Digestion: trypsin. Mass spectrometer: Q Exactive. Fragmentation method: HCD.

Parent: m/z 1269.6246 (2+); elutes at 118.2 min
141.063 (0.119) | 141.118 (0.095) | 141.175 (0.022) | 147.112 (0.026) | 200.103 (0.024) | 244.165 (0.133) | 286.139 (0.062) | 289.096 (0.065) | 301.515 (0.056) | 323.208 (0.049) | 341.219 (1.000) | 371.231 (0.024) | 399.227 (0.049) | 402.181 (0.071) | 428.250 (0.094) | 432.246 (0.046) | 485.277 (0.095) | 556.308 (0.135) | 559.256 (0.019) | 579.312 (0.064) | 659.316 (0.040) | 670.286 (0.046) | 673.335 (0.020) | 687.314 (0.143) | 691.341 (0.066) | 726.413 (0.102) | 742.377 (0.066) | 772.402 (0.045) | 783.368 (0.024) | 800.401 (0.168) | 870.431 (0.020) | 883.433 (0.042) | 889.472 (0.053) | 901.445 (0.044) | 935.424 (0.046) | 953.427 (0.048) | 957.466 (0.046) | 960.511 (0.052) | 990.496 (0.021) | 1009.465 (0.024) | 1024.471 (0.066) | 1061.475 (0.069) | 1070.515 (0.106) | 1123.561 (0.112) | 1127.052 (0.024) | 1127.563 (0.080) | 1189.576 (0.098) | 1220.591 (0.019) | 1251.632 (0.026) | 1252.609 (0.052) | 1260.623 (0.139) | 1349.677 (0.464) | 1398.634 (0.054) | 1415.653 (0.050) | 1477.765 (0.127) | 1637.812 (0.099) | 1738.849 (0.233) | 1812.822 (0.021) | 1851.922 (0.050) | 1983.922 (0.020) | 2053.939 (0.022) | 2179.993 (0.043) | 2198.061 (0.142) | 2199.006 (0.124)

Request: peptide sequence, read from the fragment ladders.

Neutral precursor mass: 2537.235 Da, from m/z 1269.6246 at charge 2+.

y series | from C-terminus | start H2O + H+ (19.018):
y1 147.112: +128.094 = K
y2 244.165: +97.053 = P
y3 341.219: +97.054 = P
y4 428.250: +87.031 = S
y5 485.277: +57.027 = G
y6 556.308: +71.031 = A
y8 726.413: +170.105 = a gap that could be A + V, or G + L/I
y9 889.472: +163.059 = Y
y10 960.511: +71.039 = A
y11 1123.561: +163.050 = Y
y12 1252.609: +129.048 = E
y13 1349.677: +97.068 = P
y14 1477.765: +128.088 = K
y15 1637.812: +160.047 = C(+57.02)
y16 1738.849: +101.037 = T
y17 1851.922: +113.073 = L/I
Going from the last y ion to the whole peptide (MH+): 686.32 = a gap, left open

b ions in order from the N-terminus, measured from a proton (1.007):
b(n) 286.139: +285.132 = a gap that could be E + R, or V + W
b(n) 399.227: +113.088 = L/I
b(n) 559.256: +160.029 = C(+57.02)
b(n) 687.314: +128.058 = Q
b(n) 800.401: +113.087 = L/I
b(n) 901.445: +101.044 = T
b(n) 1061.475: +160.030 = C(+57.02)
b(n) 1189.576: +128.101 = K
b(n) 1415.653: +226.077 = a gap that could be E + P
b(n) 1812.822: +397.169 = a gap, left open

Partial sequence: (285.132 Da)LC(cam)QLTC(cam)KPEYAY(170.105 Da)AGSPPK. Mass does not tell L from I, so L stands for either.

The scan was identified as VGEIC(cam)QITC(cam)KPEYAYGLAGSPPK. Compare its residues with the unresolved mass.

VGE weighs 285.132, for the gap of 285.132.
GL weighs 170.106, for the gap of 170.105.
Calculated mass 2537.229 Da; observed 2537.235 Da.

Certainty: near certain, 99%
Fragment annotation:
* 147.112 = y1
* 244.165 = y2
* 286.139 = b3
* 289.096 = internal C(cam)Q
* 323.208 = y3-H2O
* 341.219 = y3
* 371.231 = a4
* 399.227 = b4
* 402.181 = internal IC(cam)Q
* 428.250 = y4
* 485.277 = y5
* 556.308 = y6
* 559.256 = b5
* 659.316 = a6
* 670.286 = b6-NH3
* 687.314 = b6
* 726.413 = y8
* 772.402 = a7
* 783.368 = b7-NH3
* 800.401 = b7
* 883.433 = b8-H2O
* 889.472 = y9
* 901.445 = b8
* 935.424 = b16 2+
* 960.511 = y10
* 990.496 = y18 2+
* 1061.475 = b9
* 1070.515 = y19 2+
* 1123.561 = y11
* 1127.052 = y20 2+
* 1189.576 = b10
* 1252.609 = y12
* 1260.623 = parent-H2O 2+
* 1349.677 = y13
* 1398.634 = b12-NH3
* 1415.653 = b12
* 1477.765 = y14
* 1637.812 = y15
* 1738.849 = y16
* 1812.822 = b15
* 1851.922 = y17
* 2053.939 = b18
* 2179.993 = b20-H2O
* 2198.061 = b20